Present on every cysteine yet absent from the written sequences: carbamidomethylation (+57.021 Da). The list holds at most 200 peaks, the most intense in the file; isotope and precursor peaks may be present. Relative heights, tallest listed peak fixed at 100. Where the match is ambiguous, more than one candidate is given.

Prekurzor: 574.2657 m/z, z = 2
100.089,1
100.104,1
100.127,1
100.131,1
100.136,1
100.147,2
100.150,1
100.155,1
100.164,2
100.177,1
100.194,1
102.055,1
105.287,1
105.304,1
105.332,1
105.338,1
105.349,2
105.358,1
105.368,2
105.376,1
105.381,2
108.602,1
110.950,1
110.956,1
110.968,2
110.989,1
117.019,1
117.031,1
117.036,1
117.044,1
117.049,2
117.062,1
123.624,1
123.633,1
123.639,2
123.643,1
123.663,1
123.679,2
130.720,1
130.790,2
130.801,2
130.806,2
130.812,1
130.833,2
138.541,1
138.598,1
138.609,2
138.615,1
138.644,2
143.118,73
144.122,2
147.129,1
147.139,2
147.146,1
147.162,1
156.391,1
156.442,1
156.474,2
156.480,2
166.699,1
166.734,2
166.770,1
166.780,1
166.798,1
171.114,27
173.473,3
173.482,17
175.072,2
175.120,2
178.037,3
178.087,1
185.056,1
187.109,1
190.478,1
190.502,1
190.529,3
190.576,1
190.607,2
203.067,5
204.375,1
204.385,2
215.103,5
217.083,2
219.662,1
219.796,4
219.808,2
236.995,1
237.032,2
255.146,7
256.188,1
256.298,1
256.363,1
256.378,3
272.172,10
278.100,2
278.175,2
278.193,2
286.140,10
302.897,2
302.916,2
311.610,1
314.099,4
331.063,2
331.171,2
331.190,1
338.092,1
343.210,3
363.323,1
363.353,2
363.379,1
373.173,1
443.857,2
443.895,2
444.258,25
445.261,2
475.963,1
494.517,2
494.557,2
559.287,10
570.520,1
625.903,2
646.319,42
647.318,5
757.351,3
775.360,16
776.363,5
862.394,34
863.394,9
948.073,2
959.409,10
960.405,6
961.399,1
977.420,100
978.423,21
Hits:
- AVDSESDTAPR (0.99)
Modifications: none
Formula: C45H74N14O21
Calculated mass: 1146.5153 Da
Precursor error: +1.4 ppm
Bond coverage: 9 of 10
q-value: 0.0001
Source protein: ATP-dependent RNA helicase, DEAD/DEAH box family (DVU_3088, Q726L8)
Position in protein: 486-496
Species: Nitratidesulfovibrio vulgaris
Measured neutral mass: 1146.517 Da
Order not shown by the fragments: A1-V2
Peak assignments: 102.06 imm(E); 143.12 a2; 144.12 a2 M+1; 171.11 b2; 175.07 internal-DS-CO; 175.12 y1; 185.06 internal-DS-H2O; 187.11 internal-VD-CO; 203.07 internal-DS; 215.10 internal-VD; 217.08 internal-SE; 255.15 y2-NH3; 272.17 y2; 286.14 b3; 343.21 y3; 373.17 b4; 444.26 y4; 445.26 y4 M+1; 559.29 y5; 646.32 y6; 647.32 y6 M+1; 757.35 y7-H2O; 775.36 y7; 776.36 y7 M+1; 862.39 y8; 863.39 y8 M+1; 959.41 y9-H2O; 960.41 y9-H2O M+1; 961.40 y9-H2O M+2; 977.42 y9; 978.42 y9 M+1

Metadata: The material is from Nitratidesulfovibrio vulgaris str. Hildenborough. The protein sample was treated with trypsin for digestion. Acquired on Orbitrap Fusion with HCD.